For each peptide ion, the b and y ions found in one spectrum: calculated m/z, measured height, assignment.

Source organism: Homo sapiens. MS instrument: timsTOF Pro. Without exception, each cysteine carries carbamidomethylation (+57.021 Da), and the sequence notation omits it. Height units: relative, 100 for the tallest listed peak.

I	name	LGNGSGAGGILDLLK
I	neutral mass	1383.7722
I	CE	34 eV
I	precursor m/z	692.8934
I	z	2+
MZ | height (%) | annotation
260.20 | 93.2 | y2+
285.16 | 76.7 | b3+
342.18 | 69.9 | b4+
373.28 | 100.0 | y3+
429.21 | 34.0 | b5+
488.31 | 65.0 | y4+
601.39 | 52.4 | y5+
614.29 | 59.2 | b8+
671.31 | 42.7 | b9+
714.48 | 60.2 | y6+
771.50 | 80.6 | y7+
784.39 | 71.8 | b10+
828.52 | 70.8 | y8+
897.48 | 26.2 | b11+
899.56 | 60.2 | y9+
956.58 | 94.2 | y10+
1012.51 | 80.6 | b12+
1043.61 | 95.2 | y11+
1100.63 | 67.0 | y12+
1125.59 | 25.2 | b13+
1238.67 | 70.8 | b14+

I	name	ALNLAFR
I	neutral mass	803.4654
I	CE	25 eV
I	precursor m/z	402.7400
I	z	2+
MZ | height (%) | annotation
299.17 | 11.1 | b3+
322.19 | 16.7 | y2+
393.22 | 29.4 | y3+
506.31 | 35.2 | y4+
620.35 | 100.0 | y5+
733.44 | 14.3 | y6+

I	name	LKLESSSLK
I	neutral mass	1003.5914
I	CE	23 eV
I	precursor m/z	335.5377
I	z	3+
MZ | height (%) | annotation
260.20 | 51.0 | y2+
347.23 | 44.8 | y3+
355.27 | 85.4 | b3+
434.26 | 93.8 | y4+
446.26 | 79.2 | y8++
484.31 | 44.8 | b4+
521.29 | 100.0 | y5+
650.34 | 96.9 | y6+
763.42 | 57.3 | y7+

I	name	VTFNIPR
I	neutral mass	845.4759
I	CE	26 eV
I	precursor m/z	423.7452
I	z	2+
MZ | height (%) | annotation
272.17 | 37.8 | y2+
348.19 | 21.0 | b3+
385.26 | 37.4 | y3+
499.30 | 72.0 | y4+
646.37 | 100.0 | y5+
672.37 | 37.4 | b6+
747.41 | 78.5 | y6+